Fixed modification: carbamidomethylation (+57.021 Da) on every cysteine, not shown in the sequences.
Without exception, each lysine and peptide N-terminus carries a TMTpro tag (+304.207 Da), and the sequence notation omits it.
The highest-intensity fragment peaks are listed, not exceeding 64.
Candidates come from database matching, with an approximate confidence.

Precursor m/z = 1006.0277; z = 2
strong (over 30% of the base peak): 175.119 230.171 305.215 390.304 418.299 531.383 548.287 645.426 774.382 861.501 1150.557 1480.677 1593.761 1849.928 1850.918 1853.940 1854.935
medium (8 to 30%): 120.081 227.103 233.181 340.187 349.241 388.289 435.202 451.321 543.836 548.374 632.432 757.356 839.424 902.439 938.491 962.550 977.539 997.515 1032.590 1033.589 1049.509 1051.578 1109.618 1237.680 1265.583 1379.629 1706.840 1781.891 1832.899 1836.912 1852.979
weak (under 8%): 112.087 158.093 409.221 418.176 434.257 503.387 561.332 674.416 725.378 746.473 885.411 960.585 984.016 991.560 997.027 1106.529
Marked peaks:
  175.12 y1
  435.20 y3
  548.29 y4
  774.38 y6
  902.44 y7
  1049.51 y8
  1150.56 y9
  1265.58 y10
  1379.63 y11
  1480.68 y12
  1593.76 y13
  418.30 b1
  531.38 b2
  632.43 b3
  746.47 b4
  861.50 b5
  962.55 b6
  1109.62 b7
  1237.68 b8
  158.09 y1-NH3
  418.18 y3-NH3
  757.36 y6-NH3
  885.41 y7-NH3
  390.30 a1
  503.39 a2
  997.03 p-H2O(2+)
  997.52 p-NH3(2+)
  227.10 internal-PE
  340.19 internal-PEI
  112.09 Imm-R-NH3
  120.08 Imm-F
  305.22 cleaved tag
Likeliest peptide: LITNDTFQPEIMER (prob. 99%)
Monoisotopic mass: 2010.0417 Da | Mass error: -0.4 ppm | Matched intensity: 58% | Cleavages seen: 11 of 13 | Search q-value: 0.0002 | Protein: Erbin (ERBIN, Q96RT1) | Taxon: Homo sapiens | Observed mass: 2010.041 Da

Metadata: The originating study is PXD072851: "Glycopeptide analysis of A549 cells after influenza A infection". Host proteins cross-linked to influenza A haemagglutinin were knocked down by siRNA in A549 cells, and the effect on the host proteome and on haemagglutinin glycosylation after infection was measured. Full proteome and glycopeptide-enriched samples were TMT-labelled, pooled and pre-fractionated before LC-MS/MS; these runs are full-proteome fractions of one TMT set. Experimental condition: organism: Homo sapiens; influenza A virus; strain: A549; material: cells; fraction: F13. Digestion: trypsin. Frag. method: HCD.